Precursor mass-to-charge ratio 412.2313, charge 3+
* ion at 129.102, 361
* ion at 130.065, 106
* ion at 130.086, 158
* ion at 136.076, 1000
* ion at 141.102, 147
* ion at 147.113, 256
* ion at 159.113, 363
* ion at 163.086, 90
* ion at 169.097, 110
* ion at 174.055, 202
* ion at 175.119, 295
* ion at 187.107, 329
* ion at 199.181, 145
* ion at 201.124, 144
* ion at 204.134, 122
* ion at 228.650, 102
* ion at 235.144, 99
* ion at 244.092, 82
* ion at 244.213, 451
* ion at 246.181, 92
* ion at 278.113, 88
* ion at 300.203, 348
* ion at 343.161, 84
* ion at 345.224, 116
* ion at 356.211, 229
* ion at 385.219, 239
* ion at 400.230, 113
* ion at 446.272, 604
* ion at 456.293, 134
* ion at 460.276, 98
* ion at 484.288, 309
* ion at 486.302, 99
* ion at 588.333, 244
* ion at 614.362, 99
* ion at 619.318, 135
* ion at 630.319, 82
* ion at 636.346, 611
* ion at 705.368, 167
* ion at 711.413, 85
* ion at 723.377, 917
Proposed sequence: LRDVYGADVVK (99%)
Precursor mass error: +0.3 ppm | Matched intensity: 33% | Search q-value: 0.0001 | Protein's organism: Entamoeba histolytica | Observed mass: 1233.672 Da | Order not fixed by the main ion series: L1-D3, G6-A7, D8-V9
Ion assignments: y1-H2O at 129.10, y1-NH3 at 130.09, immonium Y at 136.08, y1 at 147.11, internal GAD at 244.09, y2 at 246.18, internal GADV at 343.16, b3 at 385.22, a4 at 456.29, y4 at 460.28, b4 at 484.29, y6 at 588.33, b5-NH3 at 630.32

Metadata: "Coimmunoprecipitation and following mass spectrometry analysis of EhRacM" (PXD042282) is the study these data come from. Derived from Entamoeba histolytica HM-1:IMSS. Experimental condition: strain: HM-1:IMSS; material: trophozoites; genotype: HA-EhRacM overexpression; treatment: DSP crosslinking; medium: BIS medium; extract: anti-HA co-immunoprecipitation eluate. The digesting enzyme was trypsin. The peptides were measured on Orbitrap Fusion Lumos.